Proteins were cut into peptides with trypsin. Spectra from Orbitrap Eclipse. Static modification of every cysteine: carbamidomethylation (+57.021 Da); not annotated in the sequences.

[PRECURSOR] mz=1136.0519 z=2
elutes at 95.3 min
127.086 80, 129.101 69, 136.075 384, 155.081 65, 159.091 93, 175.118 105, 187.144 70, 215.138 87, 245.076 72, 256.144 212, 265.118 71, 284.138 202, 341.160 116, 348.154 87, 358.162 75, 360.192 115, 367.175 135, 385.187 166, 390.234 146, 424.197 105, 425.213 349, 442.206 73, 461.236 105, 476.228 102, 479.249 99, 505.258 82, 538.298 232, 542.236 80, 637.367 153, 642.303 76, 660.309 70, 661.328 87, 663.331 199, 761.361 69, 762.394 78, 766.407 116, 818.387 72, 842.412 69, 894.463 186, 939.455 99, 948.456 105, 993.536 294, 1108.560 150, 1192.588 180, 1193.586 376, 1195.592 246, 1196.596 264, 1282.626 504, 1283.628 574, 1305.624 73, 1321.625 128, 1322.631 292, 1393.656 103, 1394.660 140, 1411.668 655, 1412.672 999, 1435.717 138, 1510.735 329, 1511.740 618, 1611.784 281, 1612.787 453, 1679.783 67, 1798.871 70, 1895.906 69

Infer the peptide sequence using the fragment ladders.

The 2+ precursor at m/z 1136.0519 corresponds to a neutral mass of 2270.089 Da.

y series (read from the C-terminus; start 19.018, water plus a proton):
y1 175.118: +156.100 = R
y3 425.213: +250.095 = possibly S + Y
y4 538.298: +113.085 = L/I
y5 637.367: +99.069 = V
y6 766.407: +129.040 = E
y7 894.463: +128.056 = Q
y8 993.536: +99.073 = V
y9 1108.560: +115.024 = D
y10 1195.592: +87.032 = S
y11 1282.626: +87.034 = S
y12 1411.668: +129.042 = E
y13 1510.735: +99.067 = V
y14 1611.784: +101.049 = T
Intact peptide (MH+) less the final y ion: 659.31 = an open gap

The b series is read from the N-terminus and starts from a proton (1.007):
b(n) 660.309: +659.302 = an open gap
b(n) 761.361: +101.052 = T

Result: (659.302 Da)TVESSDVQEVL(250.095 Da)R, incomplete where a mass is shown. L is written for L/I.

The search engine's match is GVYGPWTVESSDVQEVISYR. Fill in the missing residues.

GVYGPW accounts for the 659.302 gap (calc. 659.307).
SY accounts for the 250.095 gap (calc. 250.095).
Its calculated mass is 2270.086 Da, and the precursor gives 2270.089.

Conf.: 0.99
Peak labels: 175.118 y1+ +R | 425.213 y3+ +SY | 538.298 y4+ +I | 637.367 y5+ +V | 766.407 y6+ +E | 894.463 y7+ +Q | 993.536 y8+ +V | 1108.560 y9+ +D | 1195.592 y10+ +S | 1282.626 y11+ +S | 1411.668 y12+ +E | 1510.735 y13+ +V | 1611.784 y14+ +T | 660.309 b6+ | 761.361 b7+ +T | 1393.656 y12-H2O+ | 939.455 y16-NH3++ | 642.303 b6-H2O+ | 842.412 b8-H2O+ | 129.101 a2+ | 341.160 int. GPW | 367.175 int. PWT-H2O | 385.187 int. PWT | 442.206 int. GPWT | 136.075 imm. Y | 159.091 imm. W | 1196.596 y10+ 13C | 1283.628 y11+ 13C | 1394.660 y12-H2O+ 13C | 1412.672 y12+ 13C | 1612.787 y14+ 13C
Probably mixed in: LTYTLDEIEGPFEVSADGSVK, 2+, precursor 1135.56. Ions: 215.138 b2+ | 390.234 y4+ | 479.249 b4+ | 505.258 y5+ | 663.331 y7+ | 762.394 y8+ | 1192.588 y12+ | 1321.625 y13+